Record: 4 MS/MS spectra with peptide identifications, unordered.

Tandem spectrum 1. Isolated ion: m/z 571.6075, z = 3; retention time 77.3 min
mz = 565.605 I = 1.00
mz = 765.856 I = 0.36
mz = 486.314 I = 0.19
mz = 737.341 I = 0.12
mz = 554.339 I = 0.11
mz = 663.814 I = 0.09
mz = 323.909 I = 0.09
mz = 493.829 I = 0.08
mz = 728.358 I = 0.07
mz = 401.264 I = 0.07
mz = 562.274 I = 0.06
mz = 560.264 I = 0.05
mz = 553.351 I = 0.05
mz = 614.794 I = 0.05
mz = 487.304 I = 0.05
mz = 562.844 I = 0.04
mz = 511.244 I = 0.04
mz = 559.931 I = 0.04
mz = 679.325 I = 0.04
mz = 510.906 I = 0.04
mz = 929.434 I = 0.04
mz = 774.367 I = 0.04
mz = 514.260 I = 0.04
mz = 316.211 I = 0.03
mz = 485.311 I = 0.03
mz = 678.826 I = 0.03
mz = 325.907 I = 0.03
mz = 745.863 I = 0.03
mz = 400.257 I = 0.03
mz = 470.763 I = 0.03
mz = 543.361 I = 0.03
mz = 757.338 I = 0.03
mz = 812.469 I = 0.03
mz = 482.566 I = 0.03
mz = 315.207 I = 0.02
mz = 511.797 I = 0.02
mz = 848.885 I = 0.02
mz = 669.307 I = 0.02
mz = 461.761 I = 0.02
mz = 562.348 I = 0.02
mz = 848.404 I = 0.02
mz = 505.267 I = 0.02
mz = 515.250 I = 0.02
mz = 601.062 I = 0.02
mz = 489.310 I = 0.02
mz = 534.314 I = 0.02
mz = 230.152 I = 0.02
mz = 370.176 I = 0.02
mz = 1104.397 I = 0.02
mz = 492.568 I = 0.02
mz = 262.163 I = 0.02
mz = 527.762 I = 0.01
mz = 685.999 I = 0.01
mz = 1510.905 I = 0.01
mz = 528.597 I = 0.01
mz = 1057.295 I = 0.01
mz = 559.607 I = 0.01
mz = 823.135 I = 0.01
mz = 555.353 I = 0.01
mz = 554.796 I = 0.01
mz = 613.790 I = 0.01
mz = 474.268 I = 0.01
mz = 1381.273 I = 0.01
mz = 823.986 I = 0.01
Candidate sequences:
1. QEVQSSRSGRGGNFGF (prob. 90%)
Precursor error: -1.2 ppm
Protein: Heterogeneous nuclear ribonucleoproteins A2/B1 (HNRNPA2B1, P22626)
Marked peaks:
mz = 565.605 I = 1.00 id = p-H2O³⁺
mz = 765.856 I = 0.36 id = b15-NH3²⁺
mz = 486.314 I = 0.19 id = n/a
mz = 737.341 I = 0.12 id = y7-NH3
mz = 554.339 I = 0.11 id = n/a
mz = 663.814 I = 0.09 id = b13-NH3²⁺
mz = 323.909 I = 0.09 id = n/a
mz = 493.829 I = 0.08 id = n/a
mz = 728.358 I = 0.07 id = y14²⁺
mz = 401.264 I = 0.07 id = n/a
mz = 562.274 I = 0.06 id = y11-H2O²⁺
mz = 560.264 I = 0.05 id = n/a
mz = 553.351 I = 0.05 id = n/a
mz = 614.794 I = 0.05 id = y12²⁺
mz = 487.304 I = 0.05 id = n/a
mz = 562.844 I = 0.04 id = n/a
mz = 511.244 I = 0.04 id = n/a
mz = 559.931 I = 0.04 id = n/a
mz = 679.325 I = 0.04 id = y13²⁺ 13C
mz = 510.906 I = 0.04 id = n/a
mz = 929.434 I = 0.04 id = n/a
mz = 774.367 I = 0.04 id = b15²⁺
mz = 514.260 I = 0.04 id = n/a
mz = 316.211 I = 0.03 id = n/a
mz = 485.311 I = 0.03 id = n/a
mz = 678.826 I = 0.03 id = y13²⁺
mz = 325.907 I = 0.03 id = n/a
mz = 745.863 I = 0.03 id = b14²⁺
mz = 400.257 I = 0.03 id = n/a
mz = 470.763 I = 0.03 id = n/a
mz = 543.361 I = 0.03 id = n/a
mz = 757.338 I = 0.03 id = n/a
mz = 812.469 I = 0.03 id = n/a
mz = 482.566 I = 0.03 id = n/a
mz = 315.207 I = 0.02 id = n/a
mz = 511.797 I = 0.02 id = n/a
mz = 848.885 I = 0.02 id = n/a
mz = 669.307 I = 0.02 id = n/a
mz = 461.761 I = 0.02 id = n/a
mz = 562.348 I = 0.02 id = n/a
mz = 848.404 I = 0.02 id = n/a
mz = 505.267 I = 0.02 id = n/a
mz = 515.250 I = 0.02 id = n/a
mz = 601.062 I = 0.02 id = n/a
mz = 489.310 I = 0.02 id = n/a
mz = 534.314 I = 0.02 id = n/a
mz = 230.152 I = 0.02 id = n/a
mz = 370.176 I = 0.02 id = y3
mz = 1104.397 I = 0.02 id = n/a
mz = 492.568 I = 0.02 id = n/a
mz = 262.163 I = 0.02 id = n/a
mz = 527.762 I = 0.01 id = y10²⁺
mz = 685.999 I = 0.01 id = n/a
mz = 1510.905 I = 0.01 id = n/a
mz = 528.597 I = 0.01 id = n/a
mz = 1057.295 I = 0.01 id = n/a
mz = 559.607 I = 0.01 id = n/a
mz = 823.135 I = 0.01 id = n/a
mz = 555.353 I = 0.01 id = n/a
mz = 554.796 I = 0.01 id = n/a
mz = 613.790 I = 0.01 id = n/a
mz = 474.268 I = 0.01 id = n/a
mz = 1381.273 I = 0.01 id = n/a
mz = 823.986 I = 0.01 id = n/a

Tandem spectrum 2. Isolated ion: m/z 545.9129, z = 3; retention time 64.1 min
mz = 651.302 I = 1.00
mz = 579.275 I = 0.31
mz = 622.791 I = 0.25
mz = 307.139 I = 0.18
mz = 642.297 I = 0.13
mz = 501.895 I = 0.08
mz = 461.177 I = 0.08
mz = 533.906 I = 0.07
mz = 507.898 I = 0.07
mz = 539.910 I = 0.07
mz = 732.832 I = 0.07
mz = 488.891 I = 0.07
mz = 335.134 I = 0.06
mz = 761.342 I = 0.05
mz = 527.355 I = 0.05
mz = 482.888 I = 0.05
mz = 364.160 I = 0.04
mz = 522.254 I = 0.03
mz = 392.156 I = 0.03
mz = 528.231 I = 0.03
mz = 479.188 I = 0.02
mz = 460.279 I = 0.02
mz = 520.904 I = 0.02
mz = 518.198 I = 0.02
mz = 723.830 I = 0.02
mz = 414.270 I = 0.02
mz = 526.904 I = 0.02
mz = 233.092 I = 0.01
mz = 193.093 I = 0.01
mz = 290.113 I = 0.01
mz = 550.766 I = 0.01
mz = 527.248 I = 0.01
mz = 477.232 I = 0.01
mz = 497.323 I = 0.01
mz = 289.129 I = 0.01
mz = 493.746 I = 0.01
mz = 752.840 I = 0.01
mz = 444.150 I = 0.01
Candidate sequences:
1. GGGYGSGGGSGGYGSRRF (prob. 90%)
Precursor error: -1.0 ppm
Protein: Heterogeneous nuclear ribonucleoprotein A3 (HNRNPA3, P51991)
Marked peaks:
mz = 651.302 I = 1.00 id = y14²⁺
mz = 579.275 I = 0.31 id = y12²⁺
mz = 622.791 I = 0.25 id = y13²⁺
mz = 307.139 I = 0.18 id = a4
mz = 642.297 I = 0.13 id = y14-H2O²⁺
mz = 501.895 I = 0.08 id = n/a
mz = 461.177 I = 0.08 id = b6-H2O
mz = 533.906 I = 0.07 id = n/a
mz = 507.898 I = 0.07 id = y16³⁺
mz = 539.910 I = 0.07 id = p-H2O³⁺
mz = 732.832 I = 0.07 id = y15²⁺
mz = 488.891 I = 0.07 id = y15³⁺
mz = 335.134 I = 0.06 id = b4
mz = 761.342 I = 0.05 id = y16²⁺
mz = 527.355 I = 0.05 id = n/a
mz = 482.888 I = 0.05 id = n/a
mz = 364.160 I = 0.04 id = a5
mz = 522.254 I = 0.03 id = y10²⁺
mz = 392.156 I = 0.03 id = b5
mz = 528.231 I = 0.03 id = n/a
mz = 479.188 I = 0.02 id = b6
mz = 460.279 I = 0.02 id = y3-H2O
mz = 520.904 I = 0.02 id = n/a
mz = 518.198 I = 0.02 id = b7-H2O
mz = 723.830 I = 0.02 id = y15-H2O²⁺
mz = 414.270 I = 0.02 id = n/a
mz = 526.904 I = 0.02 id = y17³⁺
mz = 233.092 I = 0.01 id = n/a
mz = 193.093 I = 0.01 id = n/a
mz = 290.113 I = 0.01 id = n/a
mz = 550.766 I = 0.01 id = y11²⁺
mz = 527.248 I = 0.01 id = n/a
mz = 477.232 I = 0.01 id = n/a
mz = 497.323 I = 0.01 id = n/a
mz = 289.129 I = 0.01 id = n/a
mz = 493.746 I = 0.01 id = y9²⁺
mz = 752.840 I = 0.01 id = n/a
mz = 444.150 I = 0.01 id = n/a

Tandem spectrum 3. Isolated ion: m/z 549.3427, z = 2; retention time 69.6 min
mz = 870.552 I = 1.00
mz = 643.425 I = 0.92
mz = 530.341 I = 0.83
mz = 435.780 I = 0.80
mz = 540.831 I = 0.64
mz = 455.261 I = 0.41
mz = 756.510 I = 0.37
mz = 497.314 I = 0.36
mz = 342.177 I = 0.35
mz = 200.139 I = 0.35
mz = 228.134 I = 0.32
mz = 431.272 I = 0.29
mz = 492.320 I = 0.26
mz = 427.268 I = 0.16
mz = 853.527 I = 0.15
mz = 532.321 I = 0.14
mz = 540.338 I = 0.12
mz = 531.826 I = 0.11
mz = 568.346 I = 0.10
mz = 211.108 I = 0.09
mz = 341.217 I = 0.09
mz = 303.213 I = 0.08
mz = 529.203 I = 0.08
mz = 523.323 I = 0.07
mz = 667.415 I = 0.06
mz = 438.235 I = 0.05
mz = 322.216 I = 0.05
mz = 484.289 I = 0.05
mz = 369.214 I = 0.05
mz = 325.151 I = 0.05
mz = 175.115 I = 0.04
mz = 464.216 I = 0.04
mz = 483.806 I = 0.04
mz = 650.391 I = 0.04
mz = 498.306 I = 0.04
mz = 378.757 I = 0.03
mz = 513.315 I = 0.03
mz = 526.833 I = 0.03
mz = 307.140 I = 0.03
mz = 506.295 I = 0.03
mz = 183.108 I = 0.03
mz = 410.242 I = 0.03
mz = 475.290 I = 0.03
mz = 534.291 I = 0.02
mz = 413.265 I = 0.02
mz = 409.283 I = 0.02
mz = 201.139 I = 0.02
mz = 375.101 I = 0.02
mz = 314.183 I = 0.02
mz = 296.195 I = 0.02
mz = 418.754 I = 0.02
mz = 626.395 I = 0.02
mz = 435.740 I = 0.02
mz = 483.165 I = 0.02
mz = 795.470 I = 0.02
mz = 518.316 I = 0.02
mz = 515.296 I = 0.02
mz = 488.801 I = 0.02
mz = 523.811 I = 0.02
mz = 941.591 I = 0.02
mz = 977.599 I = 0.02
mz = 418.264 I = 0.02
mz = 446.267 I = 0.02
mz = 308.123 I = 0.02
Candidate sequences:
1. NINLIVQKR (prob. 99%)
Precursor error: -0.8 ppm
Marked peaks:
mz = 870.552 I = 1.00 id = y7
mz = 643.425 I = 0.92 id = y5
mz = 530.341 I = 0.83 id = y4
mz = 435.780 I = 0.80 id = y7²⁺
mz = 540.831 I = 0.64 id = p-NH3²⁺
mz = 455.261 I = 0.41 id = b4
mz = 756.510 I = 0.37 id = y6
mz = 497.314 I = 0.36 id = n/a
mz = 342.177 I = 0.35 id = b3
mz = 200.139 I = 0.35 id = a2
mz = 228.134 I = 0.32 id = b2
mz = 431.272 I = 0.29 id = y3
mz = 492.320 I = 0.26 id = y8²⁺
mz = 427.268 I = 0.16 id = y7-NH3²⁺
mz = 853.527 I = 0.15 id = y7-NH3
mz = 532.321 I = 0.14 id = n/a
mz = 540.338 I = 0.12 id = p-H2O²⁺
mz = 531.826 I = 0.11 id = n/a
mz = 568.346 I = 0.10 id = b5
mz = 211.108 I = 0.09 id = b2-NH3
mz = 341.217 I = 0.09 id = int INL
mz = 303.213 I = 0.08 id = y2
mz = 529.203 I = 0.08 id = n/a
mz = 523.323 I = 0.07 id = n/a
mz = 667.415 I = 0.06 id = b6
mz = 438.235 I = 0.05 id = b4-NH3
mz = 322.216 I = 0.05 id = y5²⁺
mz = 484.289 I = 0.05 id = n/a
mz = 369.214 I = 0.05 id = n/a
mz = 325.151 I = 0.05 id = b3-NH3
mz = 175.115 I = 0.04 id = n/a
mz = 464.216 I = 0.04 id = n/a
mz = 483.806 I = 0.04 id = y8-NH3²⁺
mz = 650.391 I = 0.04 id = b6-NH3
mz = 498.306 I = 0.04 id = n/a
mz = 378.757 I = 0.03 id = y6²⁺
mz = 513.315 I = 0.03 id = y4-NH3
mz = 526.833 I = 0.03 id = n/a
mz = 307.140 I = 0.03 id = n/a
mz = 506.295 I = 0.03 id = n/a
mz = 183.108 I = 0.03 id = n/a
mz = 410.242 I = 0.03 id = n/a
mz = 475.290 I = 0.03 id = n/a
mz = 534.291 I = 0.02 id = n/a
mz = 413.265 I = 0.02 id = y3-H2O
mz = 409.283 I = 0.02 id = n/a
mz = 201.139 I = 0.02 id = n/a
mz = 375.101 I = 0.02 id = n/a
mz = 314.183 I = 0.02 id = a3
mz = 296.195 I = 0.02 id = n/a
mz = 418.754 I = 0.02 id = n/a
mz = 626.395 I = 0.02 id = y5-NH3
mz = 435.740 I = 0.02 id = n/a
mz = 483.165 I = 0.02 id = n/a
mz = 795.470 I = 0.02 id = b7
mz = 518.316 I = 0.02 id = n/a
mz = 515.296 I = 0.02 id = n/a
mz = 488.801 I = 0.02 id = n/a
mz = 523.811 I = 0.02 id = n/a
mz = 941.591 I = 0.02 id = n/a
mz = 977.599 I = 0.02 id = n/a
mz = 418.264 I = 0.02 id = n/a
mz = 446.267 I = 0.02 id = n/a
mz = 308.123 I = 0.02 id = n/a

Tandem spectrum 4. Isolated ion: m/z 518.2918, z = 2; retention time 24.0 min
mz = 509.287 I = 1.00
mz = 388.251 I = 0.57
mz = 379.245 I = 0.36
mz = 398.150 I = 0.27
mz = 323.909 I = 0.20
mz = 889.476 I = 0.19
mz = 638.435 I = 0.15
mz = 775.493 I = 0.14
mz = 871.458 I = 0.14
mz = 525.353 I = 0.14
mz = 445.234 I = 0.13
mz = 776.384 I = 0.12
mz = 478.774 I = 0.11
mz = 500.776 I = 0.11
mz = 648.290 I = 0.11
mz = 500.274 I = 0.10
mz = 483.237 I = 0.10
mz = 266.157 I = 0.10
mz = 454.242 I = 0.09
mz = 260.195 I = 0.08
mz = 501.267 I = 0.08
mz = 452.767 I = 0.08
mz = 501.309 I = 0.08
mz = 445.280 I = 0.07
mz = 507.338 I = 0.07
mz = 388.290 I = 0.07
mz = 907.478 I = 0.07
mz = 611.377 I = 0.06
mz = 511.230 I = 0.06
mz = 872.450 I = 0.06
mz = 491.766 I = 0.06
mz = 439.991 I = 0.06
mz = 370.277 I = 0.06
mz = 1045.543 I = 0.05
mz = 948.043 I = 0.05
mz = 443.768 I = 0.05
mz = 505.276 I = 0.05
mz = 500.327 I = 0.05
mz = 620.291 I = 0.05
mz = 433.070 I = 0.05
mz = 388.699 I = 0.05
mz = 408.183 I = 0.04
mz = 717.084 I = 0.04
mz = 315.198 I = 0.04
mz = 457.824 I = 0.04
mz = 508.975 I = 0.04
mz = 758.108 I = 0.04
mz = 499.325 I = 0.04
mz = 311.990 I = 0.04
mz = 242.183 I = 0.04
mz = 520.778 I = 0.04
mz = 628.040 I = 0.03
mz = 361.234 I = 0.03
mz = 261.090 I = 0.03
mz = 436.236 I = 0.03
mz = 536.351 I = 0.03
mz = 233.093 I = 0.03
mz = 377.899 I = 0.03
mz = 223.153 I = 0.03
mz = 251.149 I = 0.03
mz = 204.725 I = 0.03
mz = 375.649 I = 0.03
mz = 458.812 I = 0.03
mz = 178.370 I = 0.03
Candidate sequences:
1. MEHIHKLK (prob. 99%)
Precursor error: -0.5 ppm
Protein: Large ribosomal subunit protein eL19 (RPL19, P84098)
Marked peaks:
mz = 509.287 I = 1.00 id = p-H2O²⁺
mz = 388.251 I = 0.57 id = y6²⁺
mz = 379.245 I = 0.36 id = int IHK
mz = 398.150 I = 0.27 id = b3
mz = 323.909 I = 0.20 id = n/a
mz = 889.476 I = 0.19 id = b7
mz = 638.435 I = 0.15 id = y5
mz = 775.493 I = 0.14 id = y6
mz = 871.458 I = 0.14 id = b7-H2O
mz = 525.353 I = 0.14 id = y4
mz = 445.234 I = 0.13 id = b7²⁺
mz = 776.384 I = 0.12 id = b6
mz = 478.774 I = 0.11 id = n/a
mz = 500.776 I = 0.11 id = n/a
mz = 648.290 I = 0.11 id = b5
mz = 500.274 I = 0.10 id = n/a
mz = 483.237 I = 0.10 id = a4
mz = 266.157 I = 0.10 id = n/a
mz = 454.242 I = 0.09 id = n/a
mz = 260.195 I = 0.08 id = y2
mz = 501.267 I = 0.08 id = n/a
mz = 452.767 I = 0.08 id = y7²⁺
mz = 501.309 I = 0.08 id = n/a
mz = 445.280 I = 0.07 id = n/a
mz = 507.338 I = 0.07 id = y4-H2O
mz = 388.290 I = 0.07 id = y3
mz = 907.478 I = 0.07 id = n/a
mz = 611.377 I = 0.06 id = n/a
mz = 511.230 I = 0.06 id = b4
mz = 872.450 I = 0.06 id = b7-NH3
mz = 491.766 I = 0.06 id = n/a
mz = 439.991 I = 0.06 id = n/a
mz = 370.277 I = 0.06 id = n/a
mz = 1045.543 I = 0.05 id = n/a
mz = 948.043 I = 0.05 id = n/a
mz = 443.768 I = 0.05 id = y7-H2O²⁺
mz = 505.276 I = 0.05 id = n/a
mz = 500.327 I = 0.05 id = n/a
mz = 620.291 I = 0.05 id = a5
mz = 433.070 I = 0.05 id = n/a
mz = 388.699 I = 0.05 id = b6²⁺
mz = 408.183 I = 0.04 id = n/a
mz = 717.084 I = 0.04 id = n/a
mz = 315.198 I = 0.04 id = n/a
mz = 457.824 I = 0.04 id = n/a
mz = 508.975 I = 0.04 id = n/a
mz = 758.108 I = 0.04 id = n/a
mz = 499.325 I = 0.04 id = n/a
mz = 311.990 I = 0.04 id = n/a
mz = 242.183 I = 0.04 id = y2-H2O
mz = 520.778 I = 0.04 id = n/a
mz = 628.040 I = 0.03 id = n/a
mz = 361.234 I = 0.03 id = n/a
mz = 261.090 I = 0.03 id = b2
mz = 436.236 I = 0.03 id = b7-H2O²⁺
mz = 536.351 I = 0.03 id = n/a
mz = 233.093 I = 0.03 id = a2
mz = 377.899 I = 0.03 id = n/a
mz = 223.153 I = 0.03 id = int HI-CO
mz = 251.149 I = 0.03 id = int HI
mz = 204.725 I = 0.03 id = n/a
mz = 375.649 I = 0.03 id = n/a
mz = 458.812 I = 0.03 id = n/a
mz = 178.370 I = 0.03 id = n/a

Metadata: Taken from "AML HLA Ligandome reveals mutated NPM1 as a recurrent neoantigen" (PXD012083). Origin (species): Homo sapiens. No protease digestion was performed before the peptides were measured. MS2 fragmentation method: CID.